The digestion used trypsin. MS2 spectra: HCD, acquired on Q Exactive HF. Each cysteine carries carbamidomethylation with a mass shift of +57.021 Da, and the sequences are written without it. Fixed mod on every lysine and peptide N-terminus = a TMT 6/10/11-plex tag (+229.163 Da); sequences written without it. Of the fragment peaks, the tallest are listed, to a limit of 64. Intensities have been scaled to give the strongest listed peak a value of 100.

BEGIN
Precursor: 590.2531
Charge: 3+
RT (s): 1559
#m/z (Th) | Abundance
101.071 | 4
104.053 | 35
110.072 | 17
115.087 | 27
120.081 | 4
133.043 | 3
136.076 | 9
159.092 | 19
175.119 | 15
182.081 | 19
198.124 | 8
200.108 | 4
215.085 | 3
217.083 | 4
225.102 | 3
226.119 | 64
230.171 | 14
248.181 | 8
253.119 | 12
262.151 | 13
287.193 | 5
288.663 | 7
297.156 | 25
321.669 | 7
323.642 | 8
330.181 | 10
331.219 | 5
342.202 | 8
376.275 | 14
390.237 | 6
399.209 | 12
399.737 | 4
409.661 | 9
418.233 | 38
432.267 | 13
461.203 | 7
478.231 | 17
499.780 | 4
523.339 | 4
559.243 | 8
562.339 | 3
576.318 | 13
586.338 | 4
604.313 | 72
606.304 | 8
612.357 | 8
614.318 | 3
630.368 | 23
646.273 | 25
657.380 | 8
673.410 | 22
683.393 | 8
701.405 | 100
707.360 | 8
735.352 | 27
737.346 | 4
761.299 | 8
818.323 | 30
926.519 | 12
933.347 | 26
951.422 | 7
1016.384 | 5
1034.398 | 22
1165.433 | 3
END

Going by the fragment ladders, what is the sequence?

In neutral form, the 3+ precursor at m/z 590.2531 has a mass of 1767.737 Da.

y ladder from the C-terminus, baseline water + proton = 19.018:
y1 175.119: +156.101 = R
y2 262.151: +87.032 = S
y3 399.209: +137.058 = H
y4 559.243: +160.034 = C(+57.02)
y5 646.273: +87.030 = S
y6 761.299: +115.026 = D
y7 818.323: +57.024 = G
y8 933.347: +115.024 = D
y9 1034.398: +101.051 = T
y10 1165.433: +131.035 = M
From: last y ion; to: whole peptide (MH+); difference: 603.31 = an unresolved gap

Reading the b ions from the N-terminus, with a proton (1.007) as the start:
b1 287.193: +286.186 = G with the terminal +229.16
b2 418.233: +131.040 = M
b3 604.313: +186.080 = W
b4 735.352: +131.039 = M
b6 951.422: +216.070 = a gap, perhaps D + T, or E + S

Match: GMWMTDGDSCHSR, calculated mass 1767.733 Da.

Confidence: 99%
Assignments:
104.05: imm(M)
110.07: imm(H)
133.04: imm(C(cam))
159.09: imm(W)
175.12: y1
200.11: y3 2+
217.08: int TD
230.17: whole tag
262.15: y2
287.19: b1
323.64: y5 2+
390.24: a2
399.21: y3
409.66: y7 2+
418.23: b2
559.24: y4
576.32: a3
604.31: b3
646.27: y5
707.36: a4
735.35: b4
761.30: y6
818.32: y7
933.35: y8
951.42: b6
1016.38: y9-H2O
1034.40: y9
1165.43: y10